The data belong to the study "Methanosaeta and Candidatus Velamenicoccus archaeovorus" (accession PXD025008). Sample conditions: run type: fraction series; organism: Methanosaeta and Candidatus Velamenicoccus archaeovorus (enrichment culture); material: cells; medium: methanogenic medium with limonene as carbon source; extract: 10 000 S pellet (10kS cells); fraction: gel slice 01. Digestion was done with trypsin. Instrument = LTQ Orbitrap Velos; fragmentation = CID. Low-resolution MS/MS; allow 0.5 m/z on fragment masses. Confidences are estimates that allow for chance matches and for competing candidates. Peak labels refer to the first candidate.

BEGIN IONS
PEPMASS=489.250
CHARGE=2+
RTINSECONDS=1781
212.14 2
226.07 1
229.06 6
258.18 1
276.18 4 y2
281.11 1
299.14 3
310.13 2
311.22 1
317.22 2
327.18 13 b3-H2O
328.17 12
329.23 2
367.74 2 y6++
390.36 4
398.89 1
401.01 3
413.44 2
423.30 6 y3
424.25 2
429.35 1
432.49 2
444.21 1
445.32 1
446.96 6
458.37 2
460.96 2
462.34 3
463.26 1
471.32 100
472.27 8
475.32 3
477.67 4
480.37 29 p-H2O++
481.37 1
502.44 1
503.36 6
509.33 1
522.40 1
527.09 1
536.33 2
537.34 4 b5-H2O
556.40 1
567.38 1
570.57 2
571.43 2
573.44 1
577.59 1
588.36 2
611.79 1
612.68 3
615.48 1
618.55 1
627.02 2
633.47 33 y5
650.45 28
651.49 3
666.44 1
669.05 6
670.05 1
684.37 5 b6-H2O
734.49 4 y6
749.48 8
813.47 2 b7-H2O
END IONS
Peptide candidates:
1. ENTPLFEK, 99%
Formula: C44H68N10O15
Monoisotopic mass: 976.4866 Da
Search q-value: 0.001
Measured neutral mass: 976.485 Da
Order not fixed by the main ion series: E1-N2, P4-L5, E7-K8